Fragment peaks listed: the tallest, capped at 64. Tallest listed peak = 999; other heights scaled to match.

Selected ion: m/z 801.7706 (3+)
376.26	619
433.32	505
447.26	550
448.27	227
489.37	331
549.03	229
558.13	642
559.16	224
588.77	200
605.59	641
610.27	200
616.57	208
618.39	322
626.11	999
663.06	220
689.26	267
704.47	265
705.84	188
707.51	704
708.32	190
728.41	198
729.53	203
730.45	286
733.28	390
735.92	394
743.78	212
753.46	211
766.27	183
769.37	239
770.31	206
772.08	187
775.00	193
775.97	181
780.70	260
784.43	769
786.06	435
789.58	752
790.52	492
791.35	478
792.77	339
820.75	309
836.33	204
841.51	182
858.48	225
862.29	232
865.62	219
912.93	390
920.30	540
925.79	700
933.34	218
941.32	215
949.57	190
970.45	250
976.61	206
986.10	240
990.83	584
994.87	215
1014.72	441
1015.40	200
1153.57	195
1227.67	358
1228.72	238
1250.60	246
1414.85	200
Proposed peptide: (tmt)-LGTQVELGSLWGAEDGQGK(tmt)
P(correct): 0.99
PTMs: a TMT 6/10/11-plex tag on the N-terminus and a TMT 6/10/11-plex tag on K19; Formula: C100[13C]8H173N25[15N]2O34; Intensity explained: 34%; Bonds covered: 11 of 18; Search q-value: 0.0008; Protein: HECT domain-containing protein (PAPYR_5759, A0ABQ8UIC6); Protein positions: 662-680; Precursor neutral mass: 2402.290 Da; Residues whose order the peaks leave open: L1-V5, E6-L7, A13-E14, G16-Q17
Peak annotations: 376.26: y1+; 433.32: y2+; 549.03: b9-H2O++; 558.13: b9++; 588.77: y9++; 605.59: b10-H2O++; 618.39: y4+; 689.26: y11++; 707.51: b11++; 728.41: b5+; 733.28: y5+; 735.92: b12++; 912.93: b16-H2O++; 933.34: y7+; 970.45: b7+; 986.10: b17++; 1014.72: b18++; 1227.67: b10+; 1228.72: b10+ M+1

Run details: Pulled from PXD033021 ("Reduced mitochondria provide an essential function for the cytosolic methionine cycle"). Sampled organism(s): Paratrimastix pyriformis. Experimental condition: material: cells; tmt channels: differential centrifugation subcellular fractions (LOPIT). The enzyme used for digestion was trypsin. Acquired on Orbitrap Fusion with CID. Fragments were measured at unit resolution, so match them within 0.5 m/z.